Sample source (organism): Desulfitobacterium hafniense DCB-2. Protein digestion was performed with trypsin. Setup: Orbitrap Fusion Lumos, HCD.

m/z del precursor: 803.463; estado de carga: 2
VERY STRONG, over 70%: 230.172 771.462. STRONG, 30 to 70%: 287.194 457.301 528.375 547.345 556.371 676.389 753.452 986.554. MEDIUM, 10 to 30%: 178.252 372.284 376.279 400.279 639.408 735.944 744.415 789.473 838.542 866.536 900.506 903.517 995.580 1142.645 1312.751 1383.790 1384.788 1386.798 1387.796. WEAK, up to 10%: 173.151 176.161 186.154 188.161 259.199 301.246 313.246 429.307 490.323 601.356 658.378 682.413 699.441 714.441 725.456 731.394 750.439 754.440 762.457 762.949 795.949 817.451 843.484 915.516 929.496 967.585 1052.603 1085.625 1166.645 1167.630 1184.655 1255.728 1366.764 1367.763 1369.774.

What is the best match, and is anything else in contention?
(tmt)-GLGVM(ox)NIEGNK(tmt), 99%

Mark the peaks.
376.279 (y1+), 490.323 (y2+), 547.345 (y3+), 676.389 (y4+), 789.473 (y5+), 903.517 (y6+), 287.194 (b1+), 400.279 (b2+), 457.301 (b3+), 556.371 (b4+), 817.451 (b6+), 658.378 (y4-H2O+), 771.462 (y5-H2O+), 986.554 (y7-CH4SO+), 1085.625 (y8-CH4SO+), 1142.645 (y9-CH4SO+), 1255.728 (y10-CH4SO+), 639.408 (b5-CH4SO+), 753.452 (b6-CH4SO+), 866.536 (b7-CH4SO+), 995.580 (b8-CH4SO+), 1052.603 (b9-CH4SO+), 1166.645 (b10-CH4SO+), 259.199 (a1+), 372.284 (a2+), 429.307 (a3+), 528.375 (a4+), 230.172 (whole tag)

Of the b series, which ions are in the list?
b1, b2, b3, b4 and b6.

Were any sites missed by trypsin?
Missed sites: 0.

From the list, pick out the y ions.
y1, y2, y3, y4, y5 and y6.